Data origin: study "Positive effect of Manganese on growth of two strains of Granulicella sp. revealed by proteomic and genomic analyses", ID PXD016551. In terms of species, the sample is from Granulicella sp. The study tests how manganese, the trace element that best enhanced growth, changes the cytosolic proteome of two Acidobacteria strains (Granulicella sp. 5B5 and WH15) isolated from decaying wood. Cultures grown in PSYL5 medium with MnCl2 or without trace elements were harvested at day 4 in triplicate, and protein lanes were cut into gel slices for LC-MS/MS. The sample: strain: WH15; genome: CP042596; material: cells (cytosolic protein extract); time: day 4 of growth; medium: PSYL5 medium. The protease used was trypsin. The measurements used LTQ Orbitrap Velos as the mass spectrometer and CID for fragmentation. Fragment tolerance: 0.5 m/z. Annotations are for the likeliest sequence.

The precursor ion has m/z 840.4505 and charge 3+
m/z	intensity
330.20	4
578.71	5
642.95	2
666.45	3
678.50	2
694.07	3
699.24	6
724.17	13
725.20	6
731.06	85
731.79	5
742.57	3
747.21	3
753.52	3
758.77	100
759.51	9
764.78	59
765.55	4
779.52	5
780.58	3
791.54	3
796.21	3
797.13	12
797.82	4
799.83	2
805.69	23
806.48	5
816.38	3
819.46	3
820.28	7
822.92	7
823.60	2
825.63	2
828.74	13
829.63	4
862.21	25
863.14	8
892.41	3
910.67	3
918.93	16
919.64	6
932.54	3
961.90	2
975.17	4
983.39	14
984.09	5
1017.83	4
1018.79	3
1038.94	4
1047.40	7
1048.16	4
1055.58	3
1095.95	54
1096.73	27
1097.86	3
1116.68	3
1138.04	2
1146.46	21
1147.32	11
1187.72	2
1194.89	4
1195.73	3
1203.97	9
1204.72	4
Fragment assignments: y5 at 678.50; y6 +L at 791.54; y12(2+) at 724.17; y13(2+) +Y at 805.69; y14(2+) +L at 862.21; y15(2+) +I at 918.93; y16(2+) +E at 983.39; y18(2+) +PQ at 1095.95; y18(3+) at 731.06; y19(2+) +T at 1146.46; y19(3+) at 764.78; y20(2+) +D at 1203.97; b3 +IDT at 330.20; b19(2+) at 1116.68; b9-18 at 1055.58; y19-18(3+) or y19-17(3+) at 758.77
What it could be:
  IDTPQEILYYQHGGILQYVLR (prob. 99%)
Modified residues: none
Formula: C117H179N29O33
Calculated mass: 2518.3220 Da
Measured neutral mass: 2518.330 Da
Stretches of unproven order: P4-Q5, Y10-I15, Q17-V19, L20-R21